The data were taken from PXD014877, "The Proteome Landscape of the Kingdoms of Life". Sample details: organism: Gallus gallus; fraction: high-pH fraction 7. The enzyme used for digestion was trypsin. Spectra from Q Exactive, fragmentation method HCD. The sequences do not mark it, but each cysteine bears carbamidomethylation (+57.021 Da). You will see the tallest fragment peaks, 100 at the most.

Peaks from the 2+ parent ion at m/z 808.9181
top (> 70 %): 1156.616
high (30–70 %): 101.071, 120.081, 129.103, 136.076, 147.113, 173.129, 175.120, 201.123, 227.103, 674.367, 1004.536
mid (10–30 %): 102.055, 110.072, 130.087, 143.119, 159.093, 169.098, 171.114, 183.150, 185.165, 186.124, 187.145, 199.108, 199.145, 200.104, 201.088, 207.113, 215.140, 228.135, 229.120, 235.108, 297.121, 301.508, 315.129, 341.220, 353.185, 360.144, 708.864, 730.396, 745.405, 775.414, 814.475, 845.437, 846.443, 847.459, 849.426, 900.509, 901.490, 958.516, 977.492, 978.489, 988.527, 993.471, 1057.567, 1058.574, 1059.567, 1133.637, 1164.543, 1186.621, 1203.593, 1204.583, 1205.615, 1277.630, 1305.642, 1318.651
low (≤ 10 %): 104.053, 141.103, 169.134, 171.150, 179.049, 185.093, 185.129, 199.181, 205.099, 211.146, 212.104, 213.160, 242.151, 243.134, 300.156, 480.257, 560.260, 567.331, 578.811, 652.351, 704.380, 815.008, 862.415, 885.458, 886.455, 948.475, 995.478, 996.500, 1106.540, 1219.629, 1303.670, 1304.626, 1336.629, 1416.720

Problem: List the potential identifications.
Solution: {"SITEEVLDHIGTFR": "very strong"}

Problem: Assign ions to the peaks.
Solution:
* 102.06 = immonium E
* 110.07 = immonium H
* 120.08 = immonium F
* 173.13 = a2
* 175.12 = y1
* 201.12 = b2
* 360.14 = internal TEE
* 480.26 = y4
* 560.26 = b5
* 708.86 = y12 2+
* 730.40 = y6
* 845.44 = y7
* 846.44 = y7 M+1
* 958.52 = y8
* 1057.57 = y9
* 1058.57 = y9 M+1
* 1186.62 = y10
* 1277.63 = b12-H2O
* 1416.72 = y12

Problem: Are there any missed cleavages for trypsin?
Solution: The peptide contains none.

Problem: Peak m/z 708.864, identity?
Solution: The ion observed at m/z 708.864 is y12 2+. It represents the last 12 residues (TEEVLDHIGTFR), charge 2+.